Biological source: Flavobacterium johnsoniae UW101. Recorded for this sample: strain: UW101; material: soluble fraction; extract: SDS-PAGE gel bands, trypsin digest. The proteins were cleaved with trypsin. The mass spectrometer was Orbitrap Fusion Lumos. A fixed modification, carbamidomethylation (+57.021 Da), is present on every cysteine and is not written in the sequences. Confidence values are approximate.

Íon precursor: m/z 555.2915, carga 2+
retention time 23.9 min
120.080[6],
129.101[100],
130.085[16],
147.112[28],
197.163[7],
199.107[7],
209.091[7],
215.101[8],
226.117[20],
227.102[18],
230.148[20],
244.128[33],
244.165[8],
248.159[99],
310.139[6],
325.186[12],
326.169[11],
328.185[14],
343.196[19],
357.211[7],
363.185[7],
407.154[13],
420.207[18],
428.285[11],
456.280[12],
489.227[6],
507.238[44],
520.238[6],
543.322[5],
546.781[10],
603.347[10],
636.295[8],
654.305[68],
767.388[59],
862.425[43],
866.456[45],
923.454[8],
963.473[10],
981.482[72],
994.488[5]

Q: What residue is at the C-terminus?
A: K, that is, lysine.

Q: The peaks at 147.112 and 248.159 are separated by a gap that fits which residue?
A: Here the gap is 101.047, a match for threonine (T) with its residue mass of 101.048.

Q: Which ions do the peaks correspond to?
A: 147.112 y1 +K | 248.159 y2 +T | 363.185 y3 +D | 420.207 y4 +G | 507.238 y5 +S | 654.305 y6 +F | 767.388 y7 +L | 866.456 y8 +V | 981.482 y9 +D | 244.128 b2 +KD | 343.196 b3 +V | 456.280 b4 +L | 603.347 b5 +F | 862.425 b8 +SGD | 963.473 b9 +T | 129.101 y1-H2O | 130.085 y1-NH3 | 230.148 y2-H2O | 489.227 y5-H2O | 636.295 y6-H2O | 226.117 b2-H2O | 227.102 b2-NH3 | 325.186 b3-H2O | 326.169 b3-NH3 | 428.285 a4 | 546.781 precursor-NH3^2 | 215.101 internal DV | 328.185 internal DVL | 407.154 internal FSGD | 120.080 F immonium

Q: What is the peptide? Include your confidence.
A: KDVLFSGDTK
How sure: 0.99